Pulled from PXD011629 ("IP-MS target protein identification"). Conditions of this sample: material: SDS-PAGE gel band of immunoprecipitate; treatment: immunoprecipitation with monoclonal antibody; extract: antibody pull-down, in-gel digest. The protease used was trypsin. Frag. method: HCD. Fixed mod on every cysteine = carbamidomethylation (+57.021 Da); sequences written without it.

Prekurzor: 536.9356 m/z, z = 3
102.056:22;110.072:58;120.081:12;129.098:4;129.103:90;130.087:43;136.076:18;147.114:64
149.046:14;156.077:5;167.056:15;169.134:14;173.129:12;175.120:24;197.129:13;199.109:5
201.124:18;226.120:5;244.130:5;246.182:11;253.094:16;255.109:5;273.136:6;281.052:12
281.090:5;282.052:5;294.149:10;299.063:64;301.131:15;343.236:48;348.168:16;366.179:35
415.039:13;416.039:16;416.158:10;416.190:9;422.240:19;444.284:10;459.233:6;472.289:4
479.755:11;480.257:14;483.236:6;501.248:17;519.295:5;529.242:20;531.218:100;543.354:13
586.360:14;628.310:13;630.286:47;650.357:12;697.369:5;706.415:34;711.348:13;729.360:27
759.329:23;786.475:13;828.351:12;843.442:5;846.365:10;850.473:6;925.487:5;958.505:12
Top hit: DRGSDVESLDKLM(+15.99)K 0.99
Theoretical neutral mass: 1607.7825 Da; Matched intensity: 44%; Protein: ATP-dependent zinc metalloprotease YME1L1 (YME1L1, Q96TA2); Observed mass: 1607.785 Da; Residues whose order the peaks leave open: D1-S4, D10-L12
Peak assignments: 147.114 y1 +K | 294.149 y2 +M(+15.99) | 650.357 y5 +DKL | 850.473 y7 +SL | 416.190 b4 | 531.218 b5 +D | 630.286 b6 +V | 759.329 b7 +E | 846.365 b8 +S | 129.103 y1-18 | 130.087 y1-17 | 343.236 y3-64 | 586.360 y5-64 | 786.475 y7-64 | 255.109 b2-17 | 156.077 b3-18^2 | 828.351 b8-18 | 102.056 imm E